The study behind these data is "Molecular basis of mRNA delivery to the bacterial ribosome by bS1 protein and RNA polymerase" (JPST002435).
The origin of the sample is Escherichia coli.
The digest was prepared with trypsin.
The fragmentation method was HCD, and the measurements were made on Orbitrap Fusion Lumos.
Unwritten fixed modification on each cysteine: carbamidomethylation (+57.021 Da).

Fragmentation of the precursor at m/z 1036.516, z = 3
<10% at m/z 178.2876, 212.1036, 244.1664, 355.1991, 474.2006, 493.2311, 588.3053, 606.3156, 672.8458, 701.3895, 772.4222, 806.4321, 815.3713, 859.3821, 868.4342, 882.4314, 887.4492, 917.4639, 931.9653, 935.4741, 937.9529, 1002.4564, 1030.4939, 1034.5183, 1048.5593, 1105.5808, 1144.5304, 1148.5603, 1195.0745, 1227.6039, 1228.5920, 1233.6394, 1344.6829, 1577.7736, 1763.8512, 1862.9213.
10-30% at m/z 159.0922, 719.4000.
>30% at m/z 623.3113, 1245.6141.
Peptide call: YSELLLSELGQGTADWVPNFDGTLQEPK (almost certain)
Theoretical neutral mass: 3106.5135 Da
Explained intensity: 88%
Bond coverage: 16 of 27
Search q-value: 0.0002
Organism: Escherichia coli
Labelled peaks:
ion	m/z
y_11	1245.6141
y_11++	623.3113
W immonium	159.0922
b_6	719.4000
b_15	1577.7736
b_17	1862.9213
b_9	1048.5593
b_5	606.3156
y_7	772.4222
y_12	1344.6829
y_8	887.4492
y_2	244.1664
y_12++	672.8458
y_9	1034.5183
b_11	1233.6394
b_8	935.4741
int. PN	212.1036
y_10	1148.5603
y_19++	1030.4939
b_8-H2O	917.4639
y_11-NH3	1228.5920
b_4	493.2311
int. TADW	474.2006
y_17++	937.9529
y_11-H2O	1227.6039
b_16	1763.8512
b_6-H2O	701.3895
b_7	806.4321
y_3-H2O	355.1991
b_5-H2O	588.3053
y_22++	1195.0745
b_10	1105.5808